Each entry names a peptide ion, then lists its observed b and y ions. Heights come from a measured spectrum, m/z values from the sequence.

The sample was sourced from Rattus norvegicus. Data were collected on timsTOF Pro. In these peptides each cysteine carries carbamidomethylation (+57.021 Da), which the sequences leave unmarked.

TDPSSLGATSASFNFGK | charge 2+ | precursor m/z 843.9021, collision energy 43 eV
314.135 ... 1.00 b3
351.203 ... 0.81 y3
465.246 ... 0.80 y4
601.283 ... 0.61 b6
699.346 ... 0.64 y6
729.341 ... 0.38 b8
770.383 ... 0.69 y7
857.415 ... 0.58 y8
958.463 ... 0.45 y9
988.458 ... 0.93 b11
1029.500 ... 0.33 y10
1086.521 ... 0.48 y11
1222.559 ... 0.71 b13
1483.670 ... 0.11 b15

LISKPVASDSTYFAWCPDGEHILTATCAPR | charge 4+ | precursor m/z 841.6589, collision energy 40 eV
227.175 ... 0.29 b2
314.207 ... 0.26 b3
355.234 ... 0.29 b7^2
442.302 ... 0.28 b4
456.263 ... 0.32 b9^2
499.779 ... 0.28 b10^2
539.355 ... 0.10 b5
550.303 ... 0.22 b11^2
570.303 ... 0.35 y10^2
604.287 ... 0.22 y5
631.835 ... 0.35 b12^2
634.824 ... 0.34 y11^2
638.424 ... 0.20 b6
663.335 ... 0.35 y12^2
675.324 ... 0.46 y6
705.369 ... 0.30 b13^2
709.461 ... 0.27 b7
769.375 ... 1.00 y14^2
776.372 ... 0.22 y7
796.493 ... 0.34 b8
833.927 ... 0.31 b15^2
849.390 ... 0.48 y15^2
889.456 ... 0.34 y8
911.520 ... 0.20 b9
942.430 ... 0.45 y16^2
977.949 ... 0.33 y17^2
998.552 ... 0.20 b10
1048.493 ... 0.34 b19^2
1051.483 ... 0.23 y18^2
1099.599 ... 0.32 b11
1133.014 ... 0.22 y19^2
1139.599 ... 0.20 y10
1183.538 ... 0.33 y20^2
1262.663 ... 0.36 b12
1268.642 ... 0.08 y11
1363.602 ... 0.19 y24^2
1440.690 ... 0.15 y13
1480.768 ... 0.31 b14
1537.743 ... 0.10 y14

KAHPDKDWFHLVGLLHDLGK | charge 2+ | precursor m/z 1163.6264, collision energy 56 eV
337.198 ... 0.90 b3
569.304 ... 0.80 y5
677.373 ... 0.88 b6
682.388 ... 0.93 y6
792.400 ... 0.75 b7
795.472 ... 0.95 y7
852.494 ... 1.00 y8
1125.548 ... 0.78 b9

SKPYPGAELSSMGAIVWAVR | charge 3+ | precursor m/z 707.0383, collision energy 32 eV
345.224 ... 0.76 y3
476.250 ... 0.86 b4
531.304 ... 0.40 y4
630.372 ... 1.00 y5
653.311 ... 0.87 b13^2
688.829 ... 1.00 b14^2
743.456 ... 0.94 y6
745.371 ... 0.67 b15^2
822.432 ... 0.91 y16^2
830.404 ... 0.91 b8
871.515 ... 0.69 y8
923.464 ... 0.71 b18^2
1002.555 ... 0.79 y9
1016.538 ... 0.73 y19^2
1030.520 ... 0.94 b10
1176.619 ... 0.77 y11
1248.593 ... 0.34 b12

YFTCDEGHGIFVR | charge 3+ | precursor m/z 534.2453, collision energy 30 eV
393.224 ... 0.36 y7^2
412.187 ... 0.28 b3
421.256 ... 0.65 y3
457.746 ... 0.39 y8^2
534.340 ... 0.50 y4
591.361 ... 0.95 y5
595.275 ... 0.93 y10^2
645.798 ... 0.84 y11^2
719.333 ... 1.00 y12^2
728.420 ... 0.76 y6
785.442 ... 0.38 y7
914.484 ... 0.49 y8
1029.511 ... 0.25 y9
1189.542 ... 0.27 y10

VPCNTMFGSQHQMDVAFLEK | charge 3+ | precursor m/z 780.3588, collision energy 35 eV
276.155 ... 0.82 y2
357.159 ... 0.92 b3
389.239 ... 0.65 y3
471.202 ... 0.74 b4
536.308 ... 0.51 y4
609.303 ... 0.23 y10^2
694.298 ... 0.73 b12^2
706.413 ... 0.32 y6
745.359 ... 0.74 y13^2
817.331 ... 0.60 b14^2
818.893 ... 0.47 y14^2
821.440 ... 0.60 y7
850.359 ... 0.38 b7
866.866 ... 0.65 b15^2
902.384 ... 0.67 b16^2
907.380 ... 0.11 b8
934.937 ... 0.65 y16^2
952.481 ... 0.61 y8
975.918 ... 1.00 b17^2
991.959 ... 1.00 y17^2
1071.974 ... 0.75 y18^2
1080.539 ... 0.32 y9
1096.982 ... 0.65 b19^2
1120.500 ... 0.34 y19^2
1122.471 ... 0.66 b10
1259.530 ... 0.73 b11

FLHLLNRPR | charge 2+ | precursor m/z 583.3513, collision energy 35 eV
272.172 ... 0.73 y2
398.219 ... 1.00 b3
428.273 ... 0.34 y3
511.303 ... 0.40 b4
542.316 ... 0.76 y4
624.387 ... 0.32 b5
655.400 ... 0.92 y5
738.430 ... 0.49 b6
768.484 ... 0.92 y6
894.531 ... 0.50 b7
905.543 ... 0.40 y7

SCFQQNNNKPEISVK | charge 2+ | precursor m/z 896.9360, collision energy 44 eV
248.070 ... 0.65 b2
333.213 ... 0.47 y3
395.138 ... 1.00 b3
523.197 ... 0.39 b4
575.340 ... 0.74 y5
651.255 ... 0.51 b5
672.393 ... 0.40 y6
800.488 ... 0.43 y7
879.341 ... 0.24 b7
914.531 ... 0.54 y8
1121.479 ... 0.28 b9
1142.616 ... 0.49 y10
1270.675 ... 0.33 y11

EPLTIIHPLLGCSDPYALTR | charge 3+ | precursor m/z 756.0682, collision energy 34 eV
460.288 ... 0.65 y4
541.750 ... 1.00 y9^2
623.351 ... 0.32 y5
720.404 ... 0.65 y6
835.431 ... 0.32 y7
856.943 ... 0.42 y15^2
913.485 ... 0.70 y16^2
922.463 ... 0.49 y8
939.477 ... 0.68 b17^2
964.009 ... 0.57 y17^2
1082.494 ... 0.16 y9
1139.515 ... 0.46 y10

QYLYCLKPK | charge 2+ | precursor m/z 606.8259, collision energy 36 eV
244.166 ... 0.30 y2
292.129 ... 0.32 b2
372.261 ... 0.34 y3
568.277 ... 0.31 b4
645.375 ... 0.51 y5
728.307 ... 0.27 b5
808.439 ... 1.00 y6
921.523 ... 0.36 y7
969.486 ... 0.35 b7
1084.586 ... 0.15 y8